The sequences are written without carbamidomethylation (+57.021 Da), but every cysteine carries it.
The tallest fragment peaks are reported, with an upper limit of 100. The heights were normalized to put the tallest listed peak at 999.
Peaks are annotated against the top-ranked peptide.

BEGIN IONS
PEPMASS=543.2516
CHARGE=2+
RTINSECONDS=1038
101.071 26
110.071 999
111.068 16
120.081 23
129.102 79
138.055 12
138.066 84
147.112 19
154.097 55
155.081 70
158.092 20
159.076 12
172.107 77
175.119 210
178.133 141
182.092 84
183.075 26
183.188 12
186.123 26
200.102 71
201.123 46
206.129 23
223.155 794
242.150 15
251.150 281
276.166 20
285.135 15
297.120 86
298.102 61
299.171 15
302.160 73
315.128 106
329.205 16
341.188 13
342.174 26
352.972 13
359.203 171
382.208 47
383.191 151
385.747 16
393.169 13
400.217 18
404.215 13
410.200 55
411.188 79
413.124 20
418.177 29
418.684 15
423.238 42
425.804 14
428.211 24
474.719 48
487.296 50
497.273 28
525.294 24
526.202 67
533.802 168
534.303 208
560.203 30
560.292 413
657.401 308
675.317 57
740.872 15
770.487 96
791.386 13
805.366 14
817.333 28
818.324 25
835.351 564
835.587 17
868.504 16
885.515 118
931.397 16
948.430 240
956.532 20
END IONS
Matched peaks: 175.12 = y1, 276.17 = y2, 423.24 = y3, 560.29 = y4, 675.32 = y5, 835.35 = y6, 418.18 = y6(2+), 948.43 = y7, 474.72 = y7(2+), 251.15 = b2, 526.20 = b4, 158.09 = y1-17, 817.33 = y6-18, 818.32 = y6-17, 931.40 = y7-17, 393.17 = b3-18, 223.16 = a2, 383.19 = a3, 285.14 = int(HF), 413.12 = int(CDH), 110.07 = H immonium, 120.08 = F immonium
Leading candidate: HICDHFTR (prob. 0.99)
PTMs: only the fixed ones | Molecular formula: C46H68N16O13S | Theoretical neutral mass: 1084.4872 Da | Mass error: +1.3 ppm | Source protein: Zinc finger CCCH-type antiviral protein 1 (ZC3HAV1, Q7Z2W4) | Observed mass: 1084.489 Da | Residues whose order the peaks leave open: none

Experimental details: The sample under study is from Homo sapiens. Sample details: run type: fraction series; strain: MHCC97H; material: cells; health: hepatocellular carcinoma; method: Q Exactive, data-dependent LC-MS/MS. Fragmentation mode: HCD.